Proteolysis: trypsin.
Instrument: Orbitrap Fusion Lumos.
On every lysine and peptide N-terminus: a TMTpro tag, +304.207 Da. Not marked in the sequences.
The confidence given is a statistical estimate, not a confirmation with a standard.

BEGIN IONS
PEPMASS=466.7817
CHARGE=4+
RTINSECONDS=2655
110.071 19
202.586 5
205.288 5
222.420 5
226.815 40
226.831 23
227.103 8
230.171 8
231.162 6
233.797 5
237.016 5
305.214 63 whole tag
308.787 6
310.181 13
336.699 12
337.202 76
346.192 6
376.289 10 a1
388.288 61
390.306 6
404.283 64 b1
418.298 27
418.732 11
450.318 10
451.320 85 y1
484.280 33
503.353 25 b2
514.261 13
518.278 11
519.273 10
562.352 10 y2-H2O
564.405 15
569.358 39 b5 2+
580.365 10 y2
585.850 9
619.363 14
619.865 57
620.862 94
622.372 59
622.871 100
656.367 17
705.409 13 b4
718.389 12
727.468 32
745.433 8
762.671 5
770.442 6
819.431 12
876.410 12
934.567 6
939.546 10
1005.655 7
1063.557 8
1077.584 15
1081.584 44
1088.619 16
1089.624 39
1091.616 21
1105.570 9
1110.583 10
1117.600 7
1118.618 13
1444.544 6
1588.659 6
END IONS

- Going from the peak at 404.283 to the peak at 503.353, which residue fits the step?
  Taking the difference yields 99.070, in agreement with valine (V), residue mass 99.068.

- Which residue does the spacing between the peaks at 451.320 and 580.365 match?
  The interval measures 129.045 and matches glutamate (E), residue mass 129.043.

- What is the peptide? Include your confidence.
  VVSDKM[Oxidation]EK
Conf.: secure, 99%
Not ruled out: none close

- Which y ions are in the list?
  y1 and y2.

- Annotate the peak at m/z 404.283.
  That's b1 at m/z 404.283, in other words the first residue (V), charge 1+.

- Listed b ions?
  b1, b2, b4 and b5.

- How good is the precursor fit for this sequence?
  m/z (calc) = 466.7812; error = +1.1 ppm.